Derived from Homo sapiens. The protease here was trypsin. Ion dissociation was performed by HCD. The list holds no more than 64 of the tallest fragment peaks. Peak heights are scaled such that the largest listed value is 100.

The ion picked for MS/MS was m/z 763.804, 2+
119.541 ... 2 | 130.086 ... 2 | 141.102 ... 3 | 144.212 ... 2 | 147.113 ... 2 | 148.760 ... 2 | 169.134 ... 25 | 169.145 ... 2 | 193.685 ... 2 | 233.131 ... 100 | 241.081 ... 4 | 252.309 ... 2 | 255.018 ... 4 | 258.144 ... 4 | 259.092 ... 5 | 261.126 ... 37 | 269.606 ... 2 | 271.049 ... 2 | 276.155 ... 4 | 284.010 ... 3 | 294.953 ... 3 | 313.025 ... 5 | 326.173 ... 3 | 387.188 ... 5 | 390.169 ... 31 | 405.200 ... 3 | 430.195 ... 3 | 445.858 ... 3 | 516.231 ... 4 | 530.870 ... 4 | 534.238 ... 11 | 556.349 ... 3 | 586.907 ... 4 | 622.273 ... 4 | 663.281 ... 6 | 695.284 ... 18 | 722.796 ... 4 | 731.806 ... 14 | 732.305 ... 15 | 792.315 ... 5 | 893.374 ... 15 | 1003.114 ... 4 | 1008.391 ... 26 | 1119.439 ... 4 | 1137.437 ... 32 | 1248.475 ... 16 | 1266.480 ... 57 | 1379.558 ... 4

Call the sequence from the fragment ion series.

The precursor m/z of 763.804 at charge 2+ translates to a neutral mass of 1525.593 Da.

y ions read from the C-terminal end; the starting point is water plus a proton (19.018):
y1 147.113: +128.095 = K
y2 276.155: +129.042 = E
y3 405.200: +129.045 = E
y4 534.238: +129.038 = E
y5 663.281: +129.043 = E
y6 792.315: +129.034 = E
y7 893.374: +101.059 = T
y8 1008.391: +115.017 = D
y9 1137.437: +129.046 = E
y10 1266.480: +129.043 = E
y11 1379.558: +113.078 = L/I
Final y -> MH+: 147.04 = M(+15.99)

Take a proton (1.007) as the start and read the b series from the N-terminus:
b2 261.126: +260.119 = a gap that could be L/I + M(+15.99), or P + Y
b3 390.169: +129.043 = E

The peptide comes out as M[+15.9949]IEEDTEEEEEK, calculated mass 1525.598 Da. These steps cannot tell L from I.

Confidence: very high, 99%
Labelled peaks:
233.131 → a(2)
1266.480 → y(10)
261.126 → b(2)
1137.437 → y(9)
390.169 → b(3)
1008.391 → y(8)
1248.475 → y(10)-H2O
732.305 → precursor-CH4SO 2+ isotope
893.374 → y(7)
731.806 → precursor-CH4SO 2+
534.238 → y(4)
663.281 → y(5)
387.188 → y(3)-H2O
259.092 → EE internal
792.315 → y(6)
276.155 → y(2)
1379.558 → y(11)
241.081 → EE-H2O internal
516.231 → y(4)-H2O
258.144 → y(2)-H2O
1119.439 → y(9)-H2O
405.200 → y(3)
147.113 → y(1)
130.086 → y(1)-NH3